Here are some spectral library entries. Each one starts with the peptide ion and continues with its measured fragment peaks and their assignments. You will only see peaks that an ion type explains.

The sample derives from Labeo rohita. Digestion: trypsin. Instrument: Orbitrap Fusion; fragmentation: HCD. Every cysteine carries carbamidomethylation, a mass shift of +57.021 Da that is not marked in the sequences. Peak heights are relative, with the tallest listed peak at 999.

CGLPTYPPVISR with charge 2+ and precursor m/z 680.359
1029.563 999 = y(9)
1012.544 37 = y(9)-NH3
1011.551 29 = y(9)-H2O
932.509 104 = y(8)
831.462 201 = y(7)
674.288 37 = b(6)-H2O
668.404 559 = y(6)
651.379 29 = y(6)-NH3
571.354 69 = y(5)
515.286 133 = y(9)(2+)
416.235 32 = y(7)(2+)
375.234 22 = y(3)
362.168 37 = int. PTY
344.157 76 = int. PTY-H2O
334.705 106 = y(6)(2+)
331.140 444 = b(3)
303.145 138 = a(3)
262.148 27 = y(2)
218.057 484 = b(2)
201.121 62 = int. IS
199.105 99 = int. PT
190.062 33 = a(2)
181.095 54 = int. PT-H2O
175.116 60 = y(1)
173.126 67 = int. IS-CO
171.111 49 = int. GL
136.074 115 = immonium Y
Probability: 99%